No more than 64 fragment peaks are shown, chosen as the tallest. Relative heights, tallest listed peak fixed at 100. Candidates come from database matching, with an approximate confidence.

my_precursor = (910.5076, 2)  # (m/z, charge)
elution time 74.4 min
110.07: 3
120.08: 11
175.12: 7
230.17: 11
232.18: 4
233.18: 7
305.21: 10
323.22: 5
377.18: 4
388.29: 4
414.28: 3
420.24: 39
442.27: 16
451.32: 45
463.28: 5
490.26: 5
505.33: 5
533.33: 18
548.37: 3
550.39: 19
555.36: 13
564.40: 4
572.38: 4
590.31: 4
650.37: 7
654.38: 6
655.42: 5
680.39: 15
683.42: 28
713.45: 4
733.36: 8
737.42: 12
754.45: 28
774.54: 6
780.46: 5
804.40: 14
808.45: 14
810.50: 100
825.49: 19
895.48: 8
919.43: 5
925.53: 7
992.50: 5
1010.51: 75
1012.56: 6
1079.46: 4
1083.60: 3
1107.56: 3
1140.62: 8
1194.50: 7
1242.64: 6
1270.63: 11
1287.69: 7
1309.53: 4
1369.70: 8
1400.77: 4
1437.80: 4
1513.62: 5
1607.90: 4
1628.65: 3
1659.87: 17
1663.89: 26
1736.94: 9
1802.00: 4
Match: [TMTpro]-DIFGASDPYVK[TMTpro] (confidence 0.99)
Chemical formula: C72[13C]14H132N14[15N]4O24; Theoretical neutral mass: 1819.0013 Da; Error: -0.4 ppm; Explained intensity: 59%; Cleavages seen: 10 of 10; Taxon: Rattus norvegicus; Neutral mass: 1819.001 Da; Residues whose order the peaks leave open: none
Labelled peaks:
110.07: 3 = none
120.08: 11 = imm F
175.12: 7 = none
230.17: 11 = none
232.18: 4 = none
233.18: 7 = none
305.21: 10 = whole tag
323.22: 5 = none
377.18: 4 = none
388.29: 4 = none
414.28: 3 = none
420.24: 39 = b(1)
442.27: 16 = none
451.32: 45 = y(1)
463.28: 5 = none
490.26: 5 = none
505.33: 5 = a(2)
533.33: 18 = b(2)
548.37: 3 = none
550.39: 19 = y(2)
555.36: 13 = none
564.40: 4 = none
572.38: 4 = none
590.31: 4 = none
650.37: 7 = none
654.38: 6 = none
655.42: 5 = none
680.39: 15 = b(3)
683.42: 28 = none
713.45: 4 = y(3)
733.36: 8 = none
737.42: 12 = b(4)
754.45: 28 = none
774.54: 6 = none
780.46: 5 = a(5)
804.40: 14 = none
808.45: 14 = b(5)
810.50: 100 = y(4)
825.49: 19 = none
895.48: 8 = b(6)
919.43: 5 = none
925.53: 7 = y(5)
992.50: 5 = b(7)-H2O
1010.51: 75 = b(7)
1012.56: 6 = y(6)
1079.46: 4 = none
1083.60: 3 = y(7)
1107.56: 3 = b(8)
1140.62: 8 = y(8)
1194.50: 7 = none
1242.64: 6 = a(9)
1270.63: 11 = b(9)
1287.69: 7 = y(9)
1309.53: 4 = none
1369.70: 8 = b(10)
1400.77: 4 = y(10)
1437.80: 4 = none
1513.62: 5 = none
1607.90: 4 = none
1628.65: 3 = none
1659.87: 17 = none
1663.89: 26 = none
1736.94: 9 = none
1802.00: 4 = none

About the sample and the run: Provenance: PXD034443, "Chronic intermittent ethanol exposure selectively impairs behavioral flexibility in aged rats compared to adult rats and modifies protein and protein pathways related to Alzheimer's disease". In terms of species, the sample is from Rattus norvegicus. Sample details: material: hippocampus; time: aged (70 weeks old at start); tmt mix: ethanol gavage and water gavage rats; fraction: 17. Digest: trypsin. For these measurements the instrument was Q Exactive HF.